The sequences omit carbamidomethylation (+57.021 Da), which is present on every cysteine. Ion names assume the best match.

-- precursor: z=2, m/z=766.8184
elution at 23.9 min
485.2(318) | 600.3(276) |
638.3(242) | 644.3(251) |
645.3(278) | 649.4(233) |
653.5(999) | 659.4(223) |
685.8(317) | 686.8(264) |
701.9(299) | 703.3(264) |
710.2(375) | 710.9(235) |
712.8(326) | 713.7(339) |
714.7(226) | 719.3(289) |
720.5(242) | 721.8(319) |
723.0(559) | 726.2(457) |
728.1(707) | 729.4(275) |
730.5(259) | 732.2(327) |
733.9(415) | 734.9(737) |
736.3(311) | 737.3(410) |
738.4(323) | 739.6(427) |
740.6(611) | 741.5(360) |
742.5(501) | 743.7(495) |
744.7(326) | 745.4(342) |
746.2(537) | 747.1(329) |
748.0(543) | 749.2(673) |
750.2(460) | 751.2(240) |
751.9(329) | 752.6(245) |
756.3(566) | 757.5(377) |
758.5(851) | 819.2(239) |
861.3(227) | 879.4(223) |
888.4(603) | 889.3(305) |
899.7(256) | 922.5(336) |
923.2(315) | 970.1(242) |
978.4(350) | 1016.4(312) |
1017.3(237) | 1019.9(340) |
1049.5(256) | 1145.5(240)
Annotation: y3 485.2, y4 600.3, b5 645.3, y9++ 653.5, y5 728.1, y6 888.4, y6 iso1 889.3, y7 1016.4, y7 iso1 1017.3, y8 1145.5
Top hit: LNCEQCQDFYR (confidence 0.99)
Modified residues: only the fixed ones; Error: +2.5 ppm; Intensity explained: 18%; Bond coverage: 7 of 10; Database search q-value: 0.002; Neutral mass: 1531.622 Da; Peptide ends: one end was not made by the enzyme

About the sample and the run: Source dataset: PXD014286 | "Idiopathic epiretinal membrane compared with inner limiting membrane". The biological material was derived from Homo sapiens. Sample details: material: epiretinal membrane; clinical group: idiopathic epiretinal membrane. Digestion of the proteins employed trypsin. Mass spectrometer: Orbitrap Fusion. Fragmentation method: CID. The fragment scans are low resolution (about ±0.5 m/z).